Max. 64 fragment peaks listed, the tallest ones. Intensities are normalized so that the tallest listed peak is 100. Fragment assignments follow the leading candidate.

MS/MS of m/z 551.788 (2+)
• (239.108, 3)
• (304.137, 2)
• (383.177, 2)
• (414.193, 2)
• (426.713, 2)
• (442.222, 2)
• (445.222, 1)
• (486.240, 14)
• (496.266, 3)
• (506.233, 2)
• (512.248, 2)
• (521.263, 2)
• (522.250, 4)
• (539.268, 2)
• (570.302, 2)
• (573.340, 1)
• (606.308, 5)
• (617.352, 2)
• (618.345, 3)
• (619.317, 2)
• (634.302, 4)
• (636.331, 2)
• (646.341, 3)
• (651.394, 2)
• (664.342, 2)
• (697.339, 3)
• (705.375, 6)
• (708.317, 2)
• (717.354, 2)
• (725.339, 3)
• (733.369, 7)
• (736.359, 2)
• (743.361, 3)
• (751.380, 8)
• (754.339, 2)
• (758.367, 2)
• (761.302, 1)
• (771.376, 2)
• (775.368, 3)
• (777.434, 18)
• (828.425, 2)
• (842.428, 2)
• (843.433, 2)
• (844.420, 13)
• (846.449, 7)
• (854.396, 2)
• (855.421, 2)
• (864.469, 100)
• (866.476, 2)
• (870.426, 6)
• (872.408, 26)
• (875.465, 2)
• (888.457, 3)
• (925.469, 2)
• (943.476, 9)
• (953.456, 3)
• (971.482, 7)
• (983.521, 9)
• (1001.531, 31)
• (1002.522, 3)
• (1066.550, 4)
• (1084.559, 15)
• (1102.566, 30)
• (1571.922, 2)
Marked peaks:
- 239.108: b2
- 383.177: b4
- 486.240: b8^2+
- 521.263: b5-H2O
- 522.250: b5-NH3
- 539.268: b5
- 697.339: a6
- 708.317: b6-NH3
- 725.339: b6
- 777.434: y6
- 844.420: a7
- 846.449: y7-H2O
- 854.396: b7-H2O
- 864.469: y7
- 872.408: b7
- 943.476: a8
- 953.456: b8-H2O
- 971.482: b8
- 983.521: y8-H2O
- 1001.531: y8
- 1002.522: y8 M+1
- 1102.566: precursor
Proposed peptides:
#1 THSGRWFVL: 99%
Mods: none
Calculated mass: 1101.5720 Da
From protein: Echinoderm microtubule-associated protein-like 4 (EML4, Q9HC35)
Residues: 652-660
Neutral mass: 1101.561 Da
Stretches of unproven order: none

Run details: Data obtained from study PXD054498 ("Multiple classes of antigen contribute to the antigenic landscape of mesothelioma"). The biological source of the sample is Homo sapiens. Conditions of this sample: material: pleural effusion cells; clinical group: epithelioid malignant pleural mesothelioma; extract: HLA class I peptides (W6/32 immunoprecipitation). Note that the peptides were measured with no protease digestion. MS/MS acquired on Bruker Daltonics timsTOF series.